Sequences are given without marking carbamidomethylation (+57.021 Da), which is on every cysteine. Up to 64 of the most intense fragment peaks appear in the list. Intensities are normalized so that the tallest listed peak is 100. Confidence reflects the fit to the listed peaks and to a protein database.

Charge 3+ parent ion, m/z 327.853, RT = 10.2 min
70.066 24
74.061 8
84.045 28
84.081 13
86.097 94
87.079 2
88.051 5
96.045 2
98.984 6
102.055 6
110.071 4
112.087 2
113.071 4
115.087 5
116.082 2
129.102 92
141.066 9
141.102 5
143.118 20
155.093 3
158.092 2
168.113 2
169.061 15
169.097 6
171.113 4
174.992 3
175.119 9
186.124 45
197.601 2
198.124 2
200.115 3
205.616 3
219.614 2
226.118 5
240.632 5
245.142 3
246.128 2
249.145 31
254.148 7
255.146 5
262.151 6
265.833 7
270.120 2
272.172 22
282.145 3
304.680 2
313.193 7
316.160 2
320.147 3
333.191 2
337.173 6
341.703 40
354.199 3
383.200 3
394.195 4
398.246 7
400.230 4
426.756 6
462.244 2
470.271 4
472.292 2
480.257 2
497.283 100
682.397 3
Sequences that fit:
1. EGLGKPQPR (confidence 0.99)
Modified residues: none
Elemental formula: C42H72N14O13
Monoisotopic mass: 980.5403 Da
Source protein: Zinc finger protein 48 (ZNF48, Q96MX3)
Protein positions: 83-91
Organism: Homo sapiens
Order not fixed by the main ion series: none
Matched peaks: P immonium (70.066); E-H2O immonium (84.045); K-NH3 immonium (84.081); L/I immonium (86.097); a1 (102.055); R-NH3 immonium (112.087); internal-GL-CO (143.118); y1-NH3 (158.092); b2-H2O (169.061); internal-GL (171.113); y1 (175.119); internal-GK (186.124); internal-PQ-CO (198.124); internal-PQ (226.118); y4-NH3++ (240.632); y4++ (249.145); y2-NH3 (255.146); y7+++ (265.833); y2 (272.172); b3-H2O (282.145); y5-NH3++ (304.680); y5++ (313.193); y6-NH3++ (333.191); y6++ (341.703); y3-NH3 (383.200); y7++ (398.246); y3 (400.230); y8++ (426.756); y4-NH3 (480.257); y4 (497.283); y6 (682.397)

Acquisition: Sample origin: Homo sapiens. Protein digestion was performed with trypsin. Ion dissociation was performed by HCD.